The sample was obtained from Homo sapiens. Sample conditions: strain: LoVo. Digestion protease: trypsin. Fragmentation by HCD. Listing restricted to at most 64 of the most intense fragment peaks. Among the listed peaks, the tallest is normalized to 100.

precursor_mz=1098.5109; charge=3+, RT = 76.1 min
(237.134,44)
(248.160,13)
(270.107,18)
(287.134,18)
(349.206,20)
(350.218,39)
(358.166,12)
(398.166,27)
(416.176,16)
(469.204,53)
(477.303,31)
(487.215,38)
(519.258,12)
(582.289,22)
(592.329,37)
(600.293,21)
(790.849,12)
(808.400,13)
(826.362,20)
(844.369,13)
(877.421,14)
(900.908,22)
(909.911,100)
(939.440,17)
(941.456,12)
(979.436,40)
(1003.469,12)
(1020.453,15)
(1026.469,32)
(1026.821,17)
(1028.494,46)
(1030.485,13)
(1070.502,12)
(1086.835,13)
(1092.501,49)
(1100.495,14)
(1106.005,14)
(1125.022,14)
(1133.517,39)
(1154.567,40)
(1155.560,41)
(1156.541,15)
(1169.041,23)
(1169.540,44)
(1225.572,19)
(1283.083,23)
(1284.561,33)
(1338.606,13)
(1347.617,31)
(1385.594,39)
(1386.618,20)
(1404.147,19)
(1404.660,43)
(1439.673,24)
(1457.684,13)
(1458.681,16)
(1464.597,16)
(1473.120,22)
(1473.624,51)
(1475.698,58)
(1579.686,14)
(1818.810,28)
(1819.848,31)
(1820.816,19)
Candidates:
- ESAQAIEDLAGFKDPAAGHTEESMTDDKTTK	confident
Modifications: none | Calculated monoisotopic mass: 3292.5041 Da | Bonds covered: 18 of 30 | Source protein: Proliferation marker protein Ki-67 (MKI67, P46013) | Organism: Homo sapiens | Stretches of unproven order: E1-Q4, G11-D14, P15-A17, G18-H19, T25-D26, T30-K31
What each peak is:
(237.134,44) ?
(248.160,13) y2+
(270.107,18) b3-H2O+
(287.134,18) SAQ internal
(349.206,20) y3+
(350.218,39) ?
(358.166,12) ?
(398.166,27) b4-H2O+
(416.176,16) b4+
(469.204,53) b5-H2O+
(477.303,31) y4+
(487.215,38) b5+
(519.258,12) ?
(582.289,22) b6-H2O+
(592.329,37) y5+
(600.293,21) b6+
(790.849,12) ?
(808.400,13) y7+
(826.362,20) b8-H2O+
(844.369,13) b8+
(877.421,14) b18-H2O++
(900.908,22) y17-H2O++
(909.911,100) y17++
(939.440,17) y8+
(941.456,12) ?
(979.436,40) ?
(1003.469,12) ?
(1020.453,15) ?
(1026.469,32) y9+
(1026.821,17) ?
(1028.494,46) b10+
(1030.485,13) ?
(1070.502,12) ?
(1086.835,13) ?
(1092.501,49) prec-H2O+++
(1100.495,14) ?
(1106.005,14) ?
(1125.022,14) y21-NH3++
(1133.517,39) y21++
(1154.567,40) ?
(1155.560,41) ?
(1156.541,15) ?
(1169.041,23) y22++
(1169.540,44) b23-NH3++
(1225.572,19) y23++
(1283.083,23) y24++
(1284.561,33) y11+
(1338.606,13) y25-H2O++
(1347.617,31) y25++
(1385.594,39) y12+
(1386.618,20) ?
(1404.147,19) y26++
(1404.660,43) y26++ iso1
(1439.673,24) y27++
(1457.684,13) b14-H2O+
(1458.681,16) b14-NH3+
(1464.597,16) ?
(1473.120,22) ?
(1473.624,51) ?
(1475.698,58) b14+
(1579.686,14) y14+
(1818.810,28) y17+
(1819.848,31) ?
(1820.816,19) ?